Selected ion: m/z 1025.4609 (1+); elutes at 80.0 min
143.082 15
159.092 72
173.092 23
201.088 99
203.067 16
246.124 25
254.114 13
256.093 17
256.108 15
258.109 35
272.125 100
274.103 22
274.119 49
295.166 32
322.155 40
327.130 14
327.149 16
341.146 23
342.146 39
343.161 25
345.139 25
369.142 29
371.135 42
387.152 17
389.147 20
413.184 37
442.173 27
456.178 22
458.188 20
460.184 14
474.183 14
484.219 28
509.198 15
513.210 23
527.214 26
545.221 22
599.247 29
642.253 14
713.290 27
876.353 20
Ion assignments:
mz,ion
143.082,internal AA
159.092,immonium W
173.092,a2
201.088,b2
203.067,internal DS
246.124,internal SW-CO
256.093,internal ADS-H2O
256.108,internal SW-H2O
258.109,internal AAD
272.125,b3
274.103,internal ADS
274.119,internal SW
295.166,y2
343.161,b4
345.139,internal AADS
371.135,internal DSW-H2O
387.152,internal EAAD
389.147,internal DSW
458.188,b5
460.184,internal ADSW
527.214,b6-H2O
545.221,b6
713.290,b7-H2O
876.353,b8-H2O
Assignment: AEAADSWYL (0.99)
Chemical formula: C47H64N10O16 | Theoretical neutral mass: 1024.4502 Da | Intensity explained: 67% | Bond coverage: 6 of 8 | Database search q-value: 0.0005 | Observed mass: 1024.454 Da | Residues whose order the peaks leave open: A1-E2, Y8-L9

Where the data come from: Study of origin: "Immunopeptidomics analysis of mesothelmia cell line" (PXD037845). Sampled organism(s): Homo sapiens. No protease was added before measurement. Note that the instrument was Orbitrap Fusion.